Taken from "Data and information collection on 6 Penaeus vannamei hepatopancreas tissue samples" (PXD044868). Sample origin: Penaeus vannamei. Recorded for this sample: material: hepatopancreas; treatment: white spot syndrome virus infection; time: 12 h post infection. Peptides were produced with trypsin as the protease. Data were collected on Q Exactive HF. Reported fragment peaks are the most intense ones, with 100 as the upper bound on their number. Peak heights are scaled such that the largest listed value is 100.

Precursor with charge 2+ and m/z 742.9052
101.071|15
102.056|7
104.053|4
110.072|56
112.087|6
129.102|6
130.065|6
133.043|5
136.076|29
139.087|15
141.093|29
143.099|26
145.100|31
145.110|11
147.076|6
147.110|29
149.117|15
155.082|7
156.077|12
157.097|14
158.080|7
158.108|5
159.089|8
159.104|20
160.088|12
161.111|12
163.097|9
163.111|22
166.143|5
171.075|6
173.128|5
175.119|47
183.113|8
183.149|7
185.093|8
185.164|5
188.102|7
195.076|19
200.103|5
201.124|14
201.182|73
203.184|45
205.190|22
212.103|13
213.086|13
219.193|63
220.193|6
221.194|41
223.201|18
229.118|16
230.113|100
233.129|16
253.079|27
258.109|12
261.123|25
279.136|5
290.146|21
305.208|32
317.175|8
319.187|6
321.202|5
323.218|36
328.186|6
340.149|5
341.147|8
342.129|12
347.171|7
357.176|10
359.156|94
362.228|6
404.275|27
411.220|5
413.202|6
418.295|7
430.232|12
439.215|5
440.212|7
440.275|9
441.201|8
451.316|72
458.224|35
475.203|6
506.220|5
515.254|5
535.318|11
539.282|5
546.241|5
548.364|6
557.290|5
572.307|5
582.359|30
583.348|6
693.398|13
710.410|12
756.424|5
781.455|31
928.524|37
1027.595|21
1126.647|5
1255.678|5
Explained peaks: y1 = 451.316; y2 = 582.359; y3 = 710.410; y4 = 781.455; y5 = 928.524; y6 = 1027.595; y7 = 1126.647; b2 = 230.113; b3 = 359.156; b4 = 458.224; b5 = 557.290; y3-NH3 = 693.398; b2-H2O = 212.103; b2-NH3 = 213.086; b3-H2O = 341.147; b3-NH3 = 342.129; b4-H2O = 440.212; b4-NH3 = 441.201; b5-H2O = 539.282; a4 = 430.232; int. EVV = 328.186; int. FAQ = 347.171; int. QEV = 357.176; imm. Q = 101.071; imm. E = 102.056; imm. M = 104.053
Assignment: TQEVVFAQMK[+304.2054] (99%)
Chemical formula: C59[13C]7H109N16[15N]O19S; Calculated mass: 1483.8012 Da; Error: -3.6 ppm; Explained intensity: 34%; From protein: Triosephosphate isomerase (TIM, K0E682); Protein positions: 140-149; Observed mass: 1483.796 Da; Stretches of unproven order: T1-Q2